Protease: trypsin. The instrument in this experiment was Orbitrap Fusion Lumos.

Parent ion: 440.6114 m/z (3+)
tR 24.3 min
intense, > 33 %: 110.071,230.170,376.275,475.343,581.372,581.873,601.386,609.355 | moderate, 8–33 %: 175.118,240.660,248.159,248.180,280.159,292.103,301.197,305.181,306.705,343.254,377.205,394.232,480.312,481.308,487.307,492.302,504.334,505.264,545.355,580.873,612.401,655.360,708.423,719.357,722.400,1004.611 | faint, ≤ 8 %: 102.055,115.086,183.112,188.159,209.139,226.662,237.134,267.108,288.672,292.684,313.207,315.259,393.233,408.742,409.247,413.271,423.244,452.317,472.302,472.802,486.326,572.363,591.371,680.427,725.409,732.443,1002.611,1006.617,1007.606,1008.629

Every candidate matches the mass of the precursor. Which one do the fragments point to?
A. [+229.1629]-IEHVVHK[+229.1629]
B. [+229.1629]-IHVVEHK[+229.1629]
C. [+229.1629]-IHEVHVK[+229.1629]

Option C, [+229.1629]-IHEVHVK[+229.1629]. The number of matched b and y ions is 8 for A, 4 for B and 11 for C.

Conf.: very strong
Assignments:
y1+	376.275
y2+	475.343
y3+	612.401
y3++	306.705
b1+	343.254
b2+	480.312
b2++	240.660
b3+	609.355
b3++	305.181
b4+	708.423
b5++	423.244
a1+	315.259
a2+	452.317
a4+	680.427
internal VH-CO	209.139
internal VH	237.134
internal HE	267.108
immonium E	102.055
immonium H	110.071
whole tag	230.170